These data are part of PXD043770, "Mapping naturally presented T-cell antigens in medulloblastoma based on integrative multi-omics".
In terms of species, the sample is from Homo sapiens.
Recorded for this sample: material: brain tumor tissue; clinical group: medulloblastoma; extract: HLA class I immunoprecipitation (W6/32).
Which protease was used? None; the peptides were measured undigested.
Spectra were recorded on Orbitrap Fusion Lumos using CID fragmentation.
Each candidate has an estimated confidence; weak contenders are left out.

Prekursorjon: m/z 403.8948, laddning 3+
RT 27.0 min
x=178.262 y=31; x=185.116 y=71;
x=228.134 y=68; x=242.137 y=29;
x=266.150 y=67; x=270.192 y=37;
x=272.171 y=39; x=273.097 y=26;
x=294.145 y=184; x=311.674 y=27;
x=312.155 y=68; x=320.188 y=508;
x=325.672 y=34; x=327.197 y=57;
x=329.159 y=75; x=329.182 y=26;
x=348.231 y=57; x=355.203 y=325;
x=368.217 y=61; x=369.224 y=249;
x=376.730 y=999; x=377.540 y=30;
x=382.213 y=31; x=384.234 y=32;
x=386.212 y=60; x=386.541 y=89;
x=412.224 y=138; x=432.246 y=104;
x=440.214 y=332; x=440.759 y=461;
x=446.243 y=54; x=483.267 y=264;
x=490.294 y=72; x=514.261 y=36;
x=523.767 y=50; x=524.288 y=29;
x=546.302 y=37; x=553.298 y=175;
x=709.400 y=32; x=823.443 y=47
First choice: ETVQLRNPPR - near certain
Modifications: none
Chemical formula: C51H88N18O16
Share of listed intensity explained: 83%
Protein match: Serine/threonine-protein kinase 4 (STK4, Q13043)
Residues: 2-11
Neutral mass: 1208.663 Da
What each peak is: 272.171 is y2 | 369.224 is y3 | 185.116 is y3(2+) | 483.267 is y4 | 242.137 is y4(2+) | 320.188 is y5(2+) | 376.730 is y6(2+) | 440.759 is y7(2+) | 490.294 is y8(2+) | 327.197 is y8(3+) | 311.674 is y5-NH3(2+) | 368.217 is y6-NH3(2+) | 432.246 is y7-NH3(2+) | 312.155 is b3-H2O | 440.214 is b4-H2O | 553.298 is b5-H2O | 709.400 is b6-H2O | 355.203 is b6-H2O(2+) | 823.443 is b7-H2O | 412.224 is b7-H2O(2+) | 228.134 is internal VQ | 270.192 is internal LR | 329.182 is internal TVQ | 384.234 is internal LRN